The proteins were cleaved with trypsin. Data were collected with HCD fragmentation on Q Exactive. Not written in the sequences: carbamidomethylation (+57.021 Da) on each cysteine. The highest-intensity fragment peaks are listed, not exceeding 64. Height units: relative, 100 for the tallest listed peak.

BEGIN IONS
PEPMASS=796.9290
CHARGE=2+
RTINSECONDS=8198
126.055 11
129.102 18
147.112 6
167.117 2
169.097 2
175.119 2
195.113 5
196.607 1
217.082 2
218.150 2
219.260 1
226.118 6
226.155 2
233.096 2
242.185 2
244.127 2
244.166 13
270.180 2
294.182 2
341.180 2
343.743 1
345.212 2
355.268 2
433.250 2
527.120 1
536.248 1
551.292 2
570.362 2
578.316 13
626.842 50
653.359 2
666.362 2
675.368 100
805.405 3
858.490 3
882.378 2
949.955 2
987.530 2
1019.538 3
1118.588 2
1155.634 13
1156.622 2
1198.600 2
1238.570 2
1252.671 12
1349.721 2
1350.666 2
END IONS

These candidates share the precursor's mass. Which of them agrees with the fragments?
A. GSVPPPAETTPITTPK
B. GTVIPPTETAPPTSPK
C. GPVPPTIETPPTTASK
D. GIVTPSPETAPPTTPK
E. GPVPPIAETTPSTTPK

Option A, GSVPPPAETTPITTPK.

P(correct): 0.99
Peak labels:
m/z 129.102: y1-H2O
m/z 147.112: y1
m/z 167.117: internal PP-CO
m/z 169.097: internal PA
m/z 195.113: internal PP
m/z 226.118: b3-H2O
m/z 226.155: y2-H2O
m/z 244.127: b3
m/z 244.166: y2
m/z 294.182: internal VPP
m/z 341.180: b4
m/z 345.212: y3
m/z 578.316: y11++
m/z 626.842: y12++
m/z 666.362: y13-H2O++
m/z 675.368: y13++
m/z 858.490: y8
m/z 987.530: y9
m/z 1155.634: y11
m/z 1252.671: y12